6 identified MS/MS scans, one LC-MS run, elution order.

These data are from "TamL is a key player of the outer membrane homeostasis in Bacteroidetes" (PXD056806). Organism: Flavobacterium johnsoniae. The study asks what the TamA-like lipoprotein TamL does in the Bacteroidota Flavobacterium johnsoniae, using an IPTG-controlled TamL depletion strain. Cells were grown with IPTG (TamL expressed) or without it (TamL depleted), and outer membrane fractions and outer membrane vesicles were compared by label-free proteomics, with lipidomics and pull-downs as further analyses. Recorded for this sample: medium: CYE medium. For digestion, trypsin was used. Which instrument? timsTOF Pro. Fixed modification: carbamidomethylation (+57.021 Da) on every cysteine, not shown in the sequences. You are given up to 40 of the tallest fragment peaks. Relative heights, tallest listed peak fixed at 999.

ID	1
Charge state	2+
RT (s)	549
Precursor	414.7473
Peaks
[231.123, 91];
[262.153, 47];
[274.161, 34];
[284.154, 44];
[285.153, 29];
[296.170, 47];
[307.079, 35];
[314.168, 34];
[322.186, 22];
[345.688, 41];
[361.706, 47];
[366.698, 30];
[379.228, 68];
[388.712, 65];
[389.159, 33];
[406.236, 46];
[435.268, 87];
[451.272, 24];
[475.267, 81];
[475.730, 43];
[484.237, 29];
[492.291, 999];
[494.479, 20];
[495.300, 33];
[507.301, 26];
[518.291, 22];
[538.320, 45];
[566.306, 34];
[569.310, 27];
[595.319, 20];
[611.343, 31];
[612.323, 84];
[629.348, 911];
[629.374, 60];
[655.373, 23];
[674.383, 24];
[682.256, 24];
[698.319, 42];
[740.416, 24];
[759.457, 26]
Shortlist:
1. AKHGLFR [99%]
Assigned peaks:
mz,ion
322.19,y2
379.23,y6^2
435.27,y3
475.27,y4-NH3
492.29,y4
507.30,b5
612.32,y5-NH3
629.35,y5
740.42,y6-NH3

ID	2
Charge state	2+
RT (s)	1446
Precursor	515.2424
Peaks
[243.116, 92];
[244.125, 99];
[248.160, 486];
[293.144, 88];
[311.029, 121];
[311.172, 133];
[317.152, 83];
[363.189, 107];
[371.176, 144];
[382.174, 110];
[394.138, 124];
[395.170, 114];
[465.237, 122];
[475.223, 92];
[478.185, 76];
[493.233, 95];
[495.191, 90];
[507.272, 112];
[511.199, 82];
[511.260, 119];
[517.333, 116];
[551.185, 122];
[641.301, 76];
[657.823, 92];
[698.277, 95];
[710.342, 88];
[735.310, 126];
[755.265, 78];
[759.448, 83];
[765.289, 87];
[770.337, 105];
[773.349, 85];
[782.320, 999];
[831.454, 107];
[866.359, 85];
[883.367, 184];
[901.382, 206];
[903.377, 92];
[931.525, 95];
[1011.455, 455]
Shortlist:
1. KMEMFDTK [99%]
Assigned peaks:
mz,ion
243.12,b2-NH3
248.16,y2
363.19,y3
371.18,b3-H2O
493.23,y4-NH3
495.19,internal MFDT
641.30,y5
765.29,b6-NH3
770.34,y6
782.32,b6
883.37,b7
901.38,y7

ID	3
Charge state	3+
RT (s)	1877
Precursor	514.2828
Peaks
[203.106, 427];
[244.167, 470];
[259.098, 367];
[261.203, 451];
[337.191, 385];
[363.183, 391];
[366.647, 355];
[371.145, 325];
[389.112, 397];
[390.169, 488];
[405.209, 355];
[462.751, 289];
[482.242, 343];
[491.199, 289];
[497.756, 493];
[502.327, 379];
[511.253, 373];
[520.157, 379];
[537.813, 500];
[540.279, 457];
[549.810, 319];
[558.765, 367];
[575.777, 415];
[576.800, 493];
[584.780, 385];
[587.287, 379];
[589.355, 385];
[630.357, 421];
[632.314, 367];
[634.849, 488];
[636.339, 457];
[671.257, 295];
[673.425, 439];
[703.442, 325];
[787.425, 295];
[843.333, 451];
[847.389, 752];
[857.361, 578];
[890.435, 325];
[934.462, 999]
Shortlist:
1. HQTTKENISEILK [90%]
Assigned peaks:
mz,ion
363.18,b6^2
502.33,y4
511.25,b9-H2O^2
575.78,b10-H2O^2
584.78,b10^2
589.36,y5
632.31,b11-H2O^2
934.46,b8-H2O

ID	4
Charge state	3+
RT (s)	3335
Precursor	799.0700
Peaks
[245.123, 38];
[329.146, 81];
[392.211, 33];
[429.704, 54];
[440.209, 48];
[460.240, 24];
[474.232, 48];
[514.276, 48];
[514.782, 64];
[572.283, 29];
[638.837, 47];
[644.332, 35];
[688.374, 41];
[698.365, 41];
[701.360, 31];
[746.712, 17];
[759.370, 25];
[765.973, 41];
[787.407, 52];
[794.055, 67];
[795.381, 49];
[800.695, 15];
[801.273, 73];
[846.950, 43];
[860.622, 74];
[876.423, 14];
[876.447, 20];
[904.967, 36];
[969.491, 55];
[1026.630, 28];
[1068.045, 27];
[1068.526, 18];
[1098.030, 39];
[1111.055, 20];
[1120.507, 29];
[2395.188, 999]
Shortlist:
1. ASSTIENPKPHLVFDDGLPDSR [90%]
Assigned peaks:
mz,ion
245.12,y2-NH3
329.15,b4-H2O
460.24,b5
474.23,y4
644.33,y6
759.37,y7
846.95,y15^2
876.42,b16^2
1111.06,b21^2
1120.51,y10
2395.19,p

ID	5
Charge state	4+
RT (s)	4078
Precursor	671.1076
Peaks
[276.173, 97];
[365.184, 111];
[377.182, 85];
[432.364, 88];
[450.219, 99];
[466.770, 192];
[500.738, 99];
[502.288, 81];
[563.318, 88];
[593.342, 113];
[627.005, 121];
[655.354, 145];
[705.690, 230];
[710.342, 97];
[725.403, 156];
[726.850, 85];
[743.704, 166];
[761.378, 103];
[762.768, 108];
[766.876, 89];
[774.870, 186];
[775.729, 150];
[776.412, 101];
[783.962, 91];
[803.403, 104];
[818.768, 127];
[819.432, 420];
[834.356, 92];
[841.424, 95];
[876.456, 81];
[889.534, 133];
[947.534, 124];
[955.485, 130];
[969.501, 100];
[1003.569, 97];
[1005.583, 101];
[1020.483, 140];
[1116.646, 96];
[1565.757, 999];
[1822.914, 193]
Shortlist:
1. NLIINHGVAAIPISTFYSDHKDQK [90%]
Assigned peaks:
mz,ion
377.18,y6-NH3^2
466.77,b9^2
502.29,b10^2
655.35,y5
774.87,y13-NH3^2
818.77,y22^3
1003.57,b10
1020.48,y8
1116.65,b11
1565.76,y13

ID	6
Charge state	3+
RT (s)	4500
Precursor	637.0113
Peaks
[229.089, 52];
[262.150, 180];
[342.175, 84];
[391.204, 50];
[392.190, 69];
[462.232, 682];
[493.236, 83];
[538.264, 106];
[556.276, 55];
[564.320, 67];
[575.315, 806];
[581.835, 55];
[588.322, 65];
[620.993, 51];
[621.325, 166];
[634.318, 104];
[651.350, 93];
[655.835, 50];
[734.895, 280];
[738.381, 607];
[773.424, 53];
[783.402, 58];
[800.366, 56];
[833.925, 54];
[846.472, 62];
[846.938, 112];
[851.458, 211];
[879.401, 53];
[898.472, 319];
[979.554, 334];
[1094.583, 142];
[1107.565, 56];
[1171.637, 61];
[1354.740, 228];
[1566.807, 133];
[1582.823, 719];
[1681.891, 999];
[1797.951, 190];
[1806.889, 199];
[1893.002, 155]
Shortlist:
1. LNVNNLFDKIYIAESR [99%]
Assigned peaks:
mz,ion
262.15,y2
342.18,internal NNL
462.23,y4
538.26,b5-NH3
575.32,y5
621.33,y10^2
651.35,b6-NH3
734.90,y12^2
738.38,y6
783.40,y13-NH3^2
851.46,y7
898.47,y15^2
979.55,y8
1094.58,y9
1171.64,b10
1354.74,y11
1582.82,y13
1681.89,y14